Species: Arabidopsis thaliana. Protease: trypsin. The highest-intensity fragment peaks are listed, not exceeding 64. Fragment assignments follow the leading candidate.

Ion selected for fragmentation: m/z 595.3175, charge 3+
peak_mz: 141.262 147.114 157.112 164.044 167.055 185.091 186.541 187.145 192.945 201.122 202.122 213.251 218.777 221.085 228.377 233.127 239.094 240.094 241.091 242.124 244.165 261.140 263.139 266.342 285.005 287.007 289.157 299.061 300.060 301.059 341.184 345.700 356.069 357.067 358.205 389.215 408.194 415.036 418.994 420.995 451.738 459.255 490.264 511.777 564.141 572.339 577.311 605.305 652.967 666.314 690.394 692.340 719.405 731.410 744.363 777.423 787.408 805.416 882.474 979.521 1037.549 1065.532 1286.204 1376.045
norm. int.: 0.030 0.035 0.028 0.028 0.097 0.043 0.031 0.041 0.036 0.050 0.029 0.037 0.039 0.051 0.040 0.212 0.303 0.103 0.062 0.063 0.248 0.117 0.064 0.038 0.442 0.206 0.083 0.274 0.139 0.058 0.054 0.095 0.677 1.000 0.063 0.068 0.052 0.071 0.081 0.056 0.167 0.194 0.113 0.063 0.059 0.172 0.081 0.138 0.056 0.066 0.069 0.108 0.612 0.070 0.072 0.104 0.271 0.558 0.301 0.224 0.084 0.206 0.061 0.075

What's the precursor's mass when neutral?
The m/z less the proton mass (1.00728), all multiplied by 3, is 1782.931 Da.

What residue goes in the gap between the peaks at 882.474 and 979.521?
The residue matching the gap of 97.047 is proline (P), residue mass 97.053.

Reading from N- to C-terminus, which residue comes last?
K, that is, lysine.

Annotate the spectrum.
147.114 y1; 244.165 y2; 358.205 y3; 459.255 y4; 572.339 y5; 719.405 y6; 882.474 y7; 979.521 y8; 490.264 y8^2; 605.305 b5; 805.416 b7; 451.738 b8^2; 1065.532 b9; 341.184 y3-NH3; 787.408 b7-H2O; 201.122 a2; 777.423 a7

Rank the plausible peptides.
1) IDRGYISPYFITNPK [secure]

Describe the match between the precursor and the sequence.
Expected m/z 595.3174; deviation +0.1 ppm.

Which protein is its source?
Chaperonin CPN60-like 1, mitochondrial (At2g33210, Q8L7B5), residues 226 to 240; number of other genes with the same peptide: 3.

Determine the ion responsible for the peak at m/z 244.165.
m/z 244.165 is y2: the last 2 residues (PK), charge 1+.